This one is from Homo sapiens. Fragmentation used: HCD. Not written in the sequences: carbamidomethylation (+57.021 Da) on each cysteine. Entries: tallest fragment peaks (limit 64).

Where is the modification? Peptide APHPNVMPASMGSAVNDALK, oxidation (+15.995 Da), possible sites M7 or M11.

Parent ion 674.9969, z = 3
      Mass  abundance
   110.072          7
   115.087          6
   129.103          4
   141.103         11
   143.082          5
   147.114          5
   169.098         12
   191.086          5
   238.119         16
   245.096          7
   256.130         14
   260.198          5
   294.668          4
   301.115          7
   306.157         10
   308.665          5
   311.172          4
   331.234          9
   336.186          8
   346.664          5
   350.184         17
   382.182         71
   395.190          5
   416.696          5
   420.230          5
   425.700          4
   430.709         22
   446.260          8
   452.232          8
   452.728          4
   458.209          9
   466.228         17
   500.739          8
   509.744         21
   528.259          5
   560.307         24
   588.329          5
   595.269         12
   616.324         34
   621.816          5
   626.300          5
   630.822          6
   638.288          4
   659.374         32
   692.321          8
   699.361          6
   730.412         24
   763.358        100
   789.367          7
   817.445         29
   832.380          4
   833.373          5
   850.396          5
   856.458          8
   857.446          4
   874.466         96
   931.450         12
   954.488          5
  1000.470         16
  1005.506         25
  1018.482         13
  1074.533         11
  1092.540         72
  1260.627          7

Agreement with b7²⁺ at 382.182, b7 at 763.358 and y11 at 1092.540 is found for M7 but not for M11. The position is M7, as in APHPNVM(ox)PASMGSAVNDALK.

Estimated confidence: 99%
What each peak is:
b7	763.358
y9	874.466
y11	1092.540
b7²⁺	382.182
b6	616.324
y6	659.374
y8	817.445
y10	1005.506
y7	730.412
y5	560.307
b8²⁺	430.709
b10²⁺	509.744
b9²⁺	466.228
internal-PAS-H2O	238.119
b10-H2O	1000.470
internal-PAS	256.130
b10	1018.482
b2	169.098
b9	931.450
y11-H2O	1074.533
a2	141.103
b3	306.157
internal-PNVM(ox)	458.209
y3	331.234
y9-H2O	856.458
internal-PHPNVM(ox)	692.321
b10-H2O²⁺	500.739
y4	446.260
internal-M(ox)P	245.096
internal-NDA	301.115
b16²⁺	789.367
y13	1260.627
imm(H)	110.072
y13²⁺	630.822
b7-CH4SO	699.361
y13-H2O²⁺	621.816
y1	147.114
b10-CH4SO	954.488
y2	260.198
a6	588.329
b6²⁺	308.665
internal-PNVM(ox)PA	626.300
y1-H2O	129.103
internal-PNV	311.172
b13-H2O²⁺	638.288
y9-NH3	857.446